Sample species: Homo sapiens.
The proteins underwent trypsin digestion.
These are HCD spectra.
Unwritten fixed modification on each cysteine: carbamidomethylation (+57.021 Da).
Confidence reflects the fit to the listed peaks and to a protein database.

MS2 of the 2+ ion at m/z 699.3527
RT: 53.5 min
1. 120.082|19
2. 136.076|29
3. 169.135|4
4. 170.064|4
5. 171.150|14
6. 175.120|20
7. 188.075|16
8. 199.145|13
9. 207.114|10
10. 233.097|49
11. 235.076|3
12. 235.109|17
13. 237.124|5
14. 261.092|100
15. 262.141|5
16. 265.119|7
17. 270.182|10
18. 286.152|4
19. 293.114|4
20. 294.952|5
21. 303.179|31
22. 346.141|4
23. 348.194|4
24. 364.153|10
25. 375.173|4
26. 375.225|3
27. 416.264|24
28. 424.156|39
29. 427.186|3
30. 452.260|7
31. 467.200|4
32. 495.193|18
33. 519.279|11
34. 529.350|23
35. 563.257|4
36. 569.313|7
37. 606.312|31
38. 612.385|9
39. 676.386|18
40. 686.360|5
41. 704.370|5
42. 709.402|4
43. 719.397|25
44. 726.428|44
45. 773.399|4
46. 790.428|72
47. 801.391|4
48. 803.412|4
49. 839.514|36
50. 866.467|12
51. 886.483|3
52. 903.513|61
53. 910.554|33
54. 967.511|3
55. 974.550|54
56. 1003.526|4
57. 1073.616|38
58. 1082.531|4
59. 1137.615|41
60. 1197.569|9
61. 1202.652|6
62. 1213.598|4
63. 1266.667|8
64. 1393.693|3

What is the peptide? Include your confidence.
{"MEYALNM[+15.9949]LLQR": "99%"}

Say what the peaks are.
175.12 = y(1) | 303.18 = y(2) | 416.26 = y(3) | 529.35 = y(4) | 676.39 = y(5) | 790.43 = y(6) | 903.51 = y(7) | 452.26 = y(7) 2+ | 974.55 = y(8) | 1137.62 = y(9) | 569.31 = y(9) 2+ | 1266.67 = y(10) | 261.09 = b(2) | 424.16 = b(3) | 495.19 = b(4) | 286.15 = y(2)-NH3 | 612.39 = y(5)-CH4SO | 726.43 = y(6)-CH4SO | 773.40 = y(6)-NH3 | 839.51 = y(7)-CH4SO | 886.48 = y(7)-NH3 | 910.55 = y(8)-CH4SO | 1073.62 = y(9)-CH4SO | 1202.65 = y(10)-CH4SO | 233.10 = a(2) | 467.20 = a(4) | 207.11 = internal-YA-CO | 235.11 = internal-YA | 265.12 = internal-EY-CO | 293.11 = internal-EY | 346.14 = internal-EYA-H2O | 348.19 = internal-YAL | 364.15 = internal-EYA | 375.17 = internal-LNM[+15.9949] | 136.08 = immonium Y

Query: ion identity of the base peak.
It is b(2) at m/z 261.092: the first 2 residues (ME), charge 1+.

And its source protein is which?
Serine/threonine-protein kinase PLK2 (PLK2, Q9NYY3), residues 673 to 683.